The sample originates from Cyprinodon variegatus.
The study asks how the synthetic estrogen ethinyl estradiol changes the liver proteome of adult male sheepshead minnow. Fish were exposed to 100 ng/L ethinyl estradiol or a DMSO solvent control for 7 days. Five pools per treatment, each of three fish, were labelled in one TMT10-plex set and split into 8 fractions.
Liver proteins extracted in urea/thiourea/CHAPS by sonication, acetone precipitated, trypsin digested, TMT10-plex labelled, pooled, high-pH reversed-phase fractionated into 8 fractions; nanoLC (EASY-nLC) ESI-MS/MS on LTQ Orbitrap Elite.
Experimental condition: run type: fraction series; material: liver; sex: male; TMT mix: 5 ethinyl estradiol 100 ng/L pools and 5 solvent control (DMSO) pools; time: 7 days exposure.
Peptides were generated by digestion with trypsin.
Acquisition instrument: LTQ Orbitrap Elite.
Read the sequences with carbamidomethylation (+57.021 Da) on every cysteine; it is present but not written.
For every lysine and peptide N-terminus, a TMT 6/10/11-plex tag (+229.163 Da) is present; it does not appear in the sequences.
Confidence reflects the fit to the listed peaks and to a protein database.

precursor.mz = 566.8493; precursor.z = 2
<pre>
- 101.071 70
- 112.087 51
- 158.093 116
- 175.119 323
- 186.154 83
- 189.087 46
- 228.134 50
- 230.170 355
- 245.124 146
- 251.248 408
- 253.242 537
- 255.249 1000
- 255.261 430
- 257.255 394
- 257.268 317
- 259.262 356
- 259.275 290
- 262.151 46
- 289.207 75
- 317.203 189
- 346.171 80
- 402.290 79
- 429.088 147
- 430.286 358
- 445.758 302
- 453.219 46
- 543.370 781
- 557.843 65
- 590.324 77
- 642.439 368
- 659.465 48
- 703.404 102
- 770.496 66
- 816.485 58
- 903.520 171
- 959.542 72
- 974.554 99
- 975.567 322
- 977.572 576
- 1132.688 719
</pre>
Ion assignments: [(175.119, "y1 +R"), (262.151, "y2 +S"), (590.324, "y5 +VQT"), (703.404, "y6 +L"), (816.485, "y7 +L"), (317.203, "b1 +S"), (430.286, "b2 +L"), (543.370, "b3 +L"), (642.439, "b4 +V"), (770.496, "b5 +Q"), (158.093, "y1-NH3"), (245.124, "y2-NH3"), (346.171, "y3-NH3"), (289.207, "a1"), (402.290, "a2"), (557.843, "precursor-H2O++"), (1132.688, "precursor"), (101.071, "immonium Q"), (112.087, "immonium R-NH3"), (230.170, "cleaved tag")]
Ranking: {"SLLVQTSR": "99%"}
Mods: only the fixed ones
Chemical formula: C46[13C]4H90N13[15N]O15
Monoisotopic mass: 1131.6815 Da
Mass error: +2.3 ppm
Backbone bonds with an ion: 7 of 7
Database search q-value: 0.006